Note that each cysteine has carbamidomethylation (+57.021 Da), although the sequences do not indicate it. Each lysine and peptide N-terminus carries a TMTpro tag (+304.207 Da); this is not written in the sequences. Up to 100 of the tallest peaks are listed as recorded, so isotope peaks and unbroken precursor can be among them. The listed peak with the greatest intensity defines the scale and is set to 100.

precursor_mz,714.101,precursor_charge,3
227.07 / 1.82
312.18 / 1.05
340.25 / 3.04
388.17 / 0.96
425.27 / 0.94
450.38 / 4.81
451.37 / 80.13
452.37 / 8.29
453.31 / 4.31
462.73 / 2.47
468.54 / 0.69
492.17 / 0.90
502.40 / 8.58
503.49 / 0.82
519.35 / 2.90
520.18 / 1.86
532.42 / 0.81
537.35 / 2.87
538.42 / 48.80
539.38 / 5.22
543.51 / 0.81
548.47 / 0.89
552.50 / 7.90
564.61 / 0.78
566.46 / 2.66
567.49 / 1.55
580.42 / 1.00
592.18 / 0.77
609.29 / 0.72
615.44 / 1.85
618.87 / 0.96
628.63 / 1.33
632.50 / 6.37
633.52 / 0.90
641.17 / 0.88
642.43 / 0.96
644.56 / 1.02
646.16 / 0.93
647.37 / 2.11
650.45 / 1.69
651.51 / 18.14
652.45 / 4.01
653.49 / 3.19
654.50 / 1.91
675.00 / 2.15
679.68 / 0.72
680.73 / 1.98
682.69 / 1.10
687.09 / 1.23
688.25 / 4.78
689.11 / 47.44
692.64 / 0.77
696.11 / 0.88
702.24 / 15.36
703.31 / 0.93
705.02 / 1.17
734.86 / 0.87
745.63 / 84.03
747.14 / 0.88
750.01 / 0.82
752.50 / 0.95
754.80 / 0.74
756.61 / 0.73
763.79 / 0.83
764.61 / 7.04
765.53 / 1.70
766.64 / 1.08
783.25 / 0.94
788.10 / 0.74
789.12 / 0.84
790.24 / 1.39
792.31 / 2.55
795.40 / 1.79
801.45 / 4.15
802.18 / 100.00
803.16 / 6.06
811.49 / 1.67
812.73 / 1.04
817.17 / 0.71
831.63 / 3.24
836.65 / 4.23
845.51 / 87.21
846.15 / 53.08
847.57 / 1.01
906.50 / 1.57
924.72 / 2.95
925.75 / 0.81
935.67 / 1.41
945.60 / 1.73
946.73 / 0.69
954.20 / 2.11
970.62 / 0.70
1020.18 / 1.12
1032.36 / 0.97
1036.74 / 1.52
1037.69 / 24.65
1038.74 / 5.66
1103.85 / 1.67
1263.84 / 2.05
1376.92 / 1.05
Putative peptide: TFEEILPEIIISK
Conf.: 0.99
Other possibilities: none found
PTMs: only the fixed ones
Formula: C88[13C]14H168N16[15N]4O28
Share of listed intensity explained: 74%
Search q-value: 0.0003
Protein match: Serine/threonine-protein kinase haspin (HASPIN, Q8TF76)
Position in protein: 528-540
Neutral mass: 2139.281 Da
Order taken from the database: T1-I5, P7-E8
Ions assigned:
y1	451.37
y1 M+1	452.37
b6^2	519.35
y2	538.42
y2 M+1	539.38
y7^2	552.50
b8^2	632.50
y3	651.51
y3 M+1	652.45
b9^2	689.11
b10^2	745.63
y4	764.61
y4 M+1	765.53
b11^2	802.18
b12-H2O^2	836.65
b12^2	845.51
b5	924.72
b5 M+1	925.75
b6	1037.69
b6 M+1	1038.74
b8	1263.84

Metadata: The sample was sourced from Homo sapiens. Human cancer cells treated with alkynylated stereoprobes; labelled proteins enriched and analysed by multiplexed chemoproteomic LC-MS/MS on Orbitrap Fusion/Eclipse. Experimental condition: strain: Ramos; material: cells. Proteolytic enzyme: trypsin. Fragmentation: CID. MS2 resolution: low (0.5 m/z tolerance).